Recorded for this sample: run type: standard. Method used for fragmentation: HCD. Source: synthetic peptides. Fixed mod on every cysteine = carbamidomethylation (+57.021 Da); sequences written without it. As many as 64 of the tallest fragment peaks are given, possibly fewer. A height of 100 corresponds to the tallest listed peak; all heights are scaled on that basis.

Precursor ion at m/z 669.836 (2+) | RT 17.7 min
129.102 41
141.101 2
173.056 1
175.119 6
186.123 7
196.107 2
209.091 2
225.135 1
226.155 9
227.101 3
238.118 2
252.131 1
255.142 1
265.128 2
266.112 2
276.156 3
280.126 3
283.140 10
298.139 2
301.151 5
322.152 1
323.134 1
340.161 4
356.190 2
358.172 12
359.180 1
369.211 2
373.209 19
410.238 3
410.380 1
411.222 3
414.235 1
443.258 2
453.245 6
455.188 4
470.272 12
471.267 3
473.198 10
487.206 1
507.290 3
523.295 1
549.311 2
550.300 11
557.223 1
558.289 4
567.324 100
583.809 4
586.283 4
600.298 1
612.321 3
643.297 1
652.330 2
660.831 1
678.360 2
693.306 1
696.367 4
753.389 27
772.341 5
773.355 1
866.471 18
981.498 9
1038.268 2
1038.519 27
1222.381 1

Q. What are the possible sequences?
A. {"DGKGDLGEPPPTR": "99%"}

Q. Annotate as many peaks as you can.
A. y1 175.119, y4 470.272, y5 567.324, y6 696.367, y7 753.389, y8 866.471, y9 981.498, y10 1038.519, y11^2+ 583.809, y12^2+ 612.321, b2 173.056, b3 301.151, b4 358.172, b5 473.198, b6 586.283, b7 643.297, b7^2+ 322.152, b8 772.341, y3-NH3 356.190, y4-NH3 453.245, y5-H2O 549.311, y5-NH3 550.300, y6-H2O 678.360, b3-H2O 283.140, b4-H2O 340.161, b5-H2O 455.188, a6 558.289, prec-H2O^2+ 660.831, int(GK) 186.123, int(EP-H2O) 209.091, int(EP) 227.101, int(KGDL) 414.235

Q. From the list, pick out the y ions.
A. y1, y4, y5, y6, y7, y8, y9, y10, y11 and y12.

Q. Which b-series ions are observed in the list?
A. b2, b3, b4, b5, b6, b7 and b8.

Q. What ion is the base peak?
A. The signal at m/z 567.324 is annotated y5: the last 5 residues (PPPTR), charge 1+.

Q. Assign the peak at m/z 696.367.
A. The signal at m/z 696.367 is annotated y6: the last 6 residues (EPPPTR), charge 1+.